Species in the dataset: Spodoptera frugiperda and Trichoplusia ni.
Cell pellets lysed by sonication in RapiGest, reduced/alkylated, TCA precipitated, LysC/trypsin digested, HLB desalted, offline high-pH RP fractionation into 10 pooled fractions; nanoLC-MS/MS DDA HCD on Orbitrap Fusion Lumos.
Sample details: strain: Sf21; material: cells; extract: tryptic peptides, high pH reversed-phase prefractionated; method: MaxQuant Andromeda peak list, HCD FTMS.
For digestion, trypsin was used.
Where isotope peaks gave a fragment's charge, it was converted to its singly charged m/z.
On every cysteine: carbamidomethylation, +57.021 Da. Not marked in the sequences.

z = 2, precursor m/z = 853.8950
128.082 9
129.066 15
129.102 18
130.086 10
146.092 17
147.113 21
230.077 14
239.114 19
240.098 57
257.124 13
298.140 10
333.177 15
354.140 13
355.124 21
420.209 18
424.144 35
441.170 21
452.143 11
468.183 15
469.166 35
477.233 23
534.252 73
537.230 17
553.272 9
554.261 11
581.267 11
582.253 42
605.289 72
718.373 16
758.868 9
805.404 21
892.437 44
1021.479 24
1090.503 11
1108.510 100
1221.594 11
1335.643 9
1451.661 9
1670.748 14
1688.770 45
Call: QQDNISESSIAGGSGEK
Conf.: 55%
Other possibilities: QQDNISESSLAGGSGEK, probability 45%
I/L variants: identical fragment masses.
Precursor neutral mass: 1705.775 Da
Fragment annotation (best match):
AG internal: 129.066
y1-H2O: 129.102
y1-NH3: 130.086
y1: 147.113
DN internal: 230.077
b2-H2O: 239.114
b2-NH3: 240.098
b2: 257.124
y3: 333.177
b3-H2O: 354.140
b3-NH3: 355.124
y4: 420.209
b4-H2O: 468.183
b4-NH3: 469.166
y5: 477.233
y6: 534.252
b5-H2O: 581.267
b5-NH3: 582.253
y7: 605.289
y8: 718.373
y9: 805.404
y10: 892.437
y11: 1021.479
y12-H2O: 1090.503
y12: 1108.510
y13: 1221.594
y14: 1335.643